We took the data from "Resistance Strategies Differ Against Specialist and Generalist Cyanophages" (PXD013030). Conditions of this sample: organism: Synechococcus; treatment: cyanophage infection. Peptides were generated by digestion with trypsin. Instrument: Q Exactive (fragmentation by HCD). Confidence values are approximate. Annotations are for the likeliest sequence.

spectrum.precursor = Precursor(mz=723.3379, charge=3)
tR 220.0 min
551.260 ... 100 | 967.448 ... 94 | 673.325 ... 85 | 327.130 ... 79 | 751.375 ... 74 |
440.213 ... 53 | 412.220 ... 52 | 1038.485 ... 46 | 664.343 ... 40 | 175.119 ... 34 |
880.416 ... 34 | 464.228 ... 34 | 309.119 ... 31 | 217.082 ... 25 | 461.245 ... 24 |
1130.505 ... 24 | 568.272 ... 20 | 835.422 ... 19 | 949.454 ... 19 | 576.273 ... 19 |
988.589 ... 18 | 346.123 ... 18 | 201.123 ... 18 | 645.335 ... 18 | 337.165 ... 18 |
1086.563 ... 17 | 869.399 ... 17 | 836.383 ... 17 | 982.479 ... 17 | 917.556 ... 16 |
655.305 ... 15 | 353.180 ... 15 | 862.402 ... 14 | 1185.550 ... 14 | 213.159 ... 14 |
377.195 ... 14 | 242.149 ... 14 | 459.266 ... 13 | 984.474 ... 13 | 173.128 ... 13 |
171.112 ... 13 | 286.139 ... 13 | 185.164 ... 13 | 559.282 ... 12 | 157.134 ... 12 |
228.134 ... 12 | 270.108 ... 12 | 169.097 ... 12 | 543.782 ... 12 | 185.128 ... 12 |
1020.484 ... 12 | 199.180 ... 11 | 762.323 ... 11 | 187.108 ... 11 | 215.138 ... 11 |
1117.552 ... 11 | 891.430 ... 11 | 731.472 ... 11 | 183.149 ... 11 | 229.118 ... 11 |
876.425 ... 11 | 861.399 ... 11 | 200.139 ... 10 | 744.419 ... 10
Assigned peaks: y_1 +R 175.119, y_3 +AM 377.195, y_4 +S 464.228, y_5 +S 551.260, y_6 +L 664.343, y_7 +S 751.375, y_8 +E 880.416, y_9 +S 967.448, y_10 +A 1038.485, y_11 +F 1185.550, b_3 +[-17.0265]-QAS 270.108, b_4 +G 327.130, b_5 +L 440.213, b_6 +Q 568.272, b_7 +S 655.305, b_9 +DV 869.399, b_11 +NF 1130.505, y_8-H2O 862.402, y_10-H2O 1020.484, b_4-H2O 309.119, a_5 412.220, int GL 171.112, int SL-CO 173.128, int SL 201.123, int SE 217.082, int LQ 242.149
Candidates:
1) [-17.0265]-QASGLQSDVNFASESLSSAMR (99%)
PTMs: cyclisation to pyroglutamate on the N-terminus
Measured neutral mass: 2166.992 Da
Residues the ladder does not order: Q1-S3, D8-V9, A19-M20